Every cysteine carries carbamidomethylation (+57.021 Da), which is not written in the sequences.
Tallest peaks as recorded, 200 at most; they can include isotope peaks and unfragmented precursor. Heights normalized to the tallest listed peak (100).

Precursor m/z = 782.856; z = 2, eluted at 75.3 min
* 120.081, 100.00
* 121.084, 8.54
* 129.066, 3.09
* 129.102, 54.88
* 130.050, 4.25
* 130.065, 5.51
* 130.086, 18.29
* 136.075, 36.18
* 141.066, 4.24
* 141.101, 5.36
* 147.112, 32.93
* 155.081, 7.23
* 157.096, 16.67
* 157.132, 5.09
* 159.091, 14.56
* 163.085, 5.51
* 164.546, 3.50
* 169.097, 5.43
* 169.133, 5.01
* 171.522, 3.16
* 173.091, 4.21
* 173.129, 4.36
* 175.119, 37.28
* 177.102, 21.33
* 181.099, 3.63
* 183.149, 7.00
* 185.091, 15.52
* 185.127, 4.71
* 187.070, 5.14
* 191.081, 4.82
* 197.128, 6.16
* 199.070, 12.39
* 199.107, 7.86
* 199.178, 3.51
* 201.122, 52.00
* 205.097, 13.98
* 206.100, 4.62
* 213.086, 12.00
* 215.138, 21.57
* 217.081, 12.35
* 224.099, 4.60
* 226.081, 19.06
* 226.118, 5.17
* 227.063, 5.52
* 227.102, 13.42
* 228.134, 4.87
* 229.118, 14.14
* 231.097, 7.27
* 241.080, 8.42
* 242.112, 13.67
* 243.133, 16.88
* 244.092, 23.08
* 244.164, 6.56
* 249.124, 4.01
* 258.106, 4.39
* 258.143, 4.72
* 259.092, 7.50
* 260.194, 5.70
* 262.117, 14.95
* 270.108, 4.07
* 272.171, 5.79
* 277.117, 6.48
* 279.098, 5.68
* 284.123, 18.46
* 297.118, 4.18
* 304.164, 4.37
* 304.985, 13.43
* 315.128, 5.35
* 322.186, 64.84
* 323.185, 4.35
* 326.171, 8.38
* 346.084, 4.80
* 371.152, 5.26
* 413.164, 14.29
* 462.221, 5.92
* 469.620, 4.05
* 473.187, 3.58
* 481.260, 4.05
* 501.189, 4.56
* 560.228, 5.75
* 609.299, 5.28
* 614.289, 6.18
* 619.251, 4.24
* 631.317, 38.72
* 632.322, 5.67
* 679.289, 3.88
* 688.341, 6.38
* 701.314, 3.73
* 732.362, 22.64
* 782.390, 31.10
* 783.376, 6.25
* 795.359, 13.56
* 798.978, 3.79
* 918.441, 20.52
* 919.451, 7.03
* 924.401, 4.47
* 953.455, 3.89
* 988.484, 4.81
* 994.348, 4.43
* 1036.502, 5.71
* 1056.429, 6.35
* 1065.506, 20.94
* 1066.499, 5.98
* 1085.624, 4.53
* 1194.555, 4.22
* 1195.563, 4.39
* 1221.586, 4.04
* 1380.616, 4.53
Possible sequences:
1. SPGEEFWTPPDFR (prob. 99%)
Chemical formula: C73H97N17O22
Monoisotopic mass: 1563.6994 Da
Backbone bonds with an ion: 9 of 12
Source protein: RNA-binding protein 12B-A (Rbm12b1, Q80YR9)
Precursor neutral mass: 1563.697 Da
Order taken from the database: S1-P2, P9-D11
Explained peaks: 120.081 -> imm(F), 121.084 -> imm(F) iso1, 157.096 -> a2+, 159.091 -> imm(W), 175.119 -> y1+, 185.091 -> b2+, 224.099 -> b3-H2O+, 242.112 -> b3+, 284.123 -> internal-PGE, 322.186 -> y2+, 371.152 -> b4+, 413.164 -> internal-PGEE, 560.228 -> internal-PGEEF, 614.289 -> y5-NH3+, 631.317 -> y5+, 632.322 -> y5+ iso1, 732.362 -> y6+, 918.441 -> y7+, 919.451 -> y7+ iso1, 1065.506 -> y8+, 1194.555 -> y9+, 1195.563 -> y9+ iso1, 1380.616 -> y11+

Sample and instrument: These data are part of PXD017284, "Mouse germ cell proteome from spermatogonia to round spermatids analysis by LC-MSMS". Sample: Mus musculus. The sample: material: male germ cells; fraction: fraction 1. Peptides were produced with trypsin as the protease. Acquisition: HCD on Q Exactive HF.